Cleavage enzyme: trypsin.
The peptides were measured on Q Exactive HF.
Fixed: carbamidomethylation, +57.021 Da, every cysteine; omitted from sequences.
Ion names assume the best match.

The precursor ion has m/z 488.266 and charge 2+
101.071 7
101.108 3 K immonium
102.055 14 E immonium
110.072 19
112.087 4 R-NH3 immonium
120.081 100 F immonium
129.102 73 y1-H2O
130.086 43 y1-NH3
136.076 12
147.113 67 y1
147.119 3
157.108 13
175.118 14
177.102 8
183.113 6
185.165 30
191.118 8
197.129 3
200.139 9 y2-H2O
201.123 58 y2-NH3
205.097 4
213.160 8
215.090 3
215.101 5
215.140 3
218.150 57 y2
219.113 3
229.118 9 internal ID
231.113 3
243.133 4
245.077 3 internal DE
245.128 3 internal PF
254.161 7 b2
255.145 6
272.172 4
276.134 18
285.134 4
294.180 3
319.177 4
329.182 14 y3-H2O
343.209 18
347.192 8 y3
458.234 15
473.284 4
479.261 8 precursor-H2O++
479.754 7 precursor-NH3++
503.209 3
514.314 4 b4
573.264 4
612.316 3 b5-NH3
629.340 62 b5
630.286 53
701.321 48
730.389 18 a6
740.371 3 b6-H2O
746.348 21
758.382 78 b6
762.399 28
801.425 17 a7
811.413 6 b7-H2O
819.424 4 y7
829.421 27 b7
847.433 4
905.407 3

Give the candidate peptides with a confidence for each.
1. RPFIDEAK [99%]

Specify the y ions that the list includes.
y1, y2, y3 and y7.

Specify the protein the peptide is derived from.
Transcription factor SOX-1 (Sox1, P53783), residues 98 to 105; number of other genes with the same peptide: 3.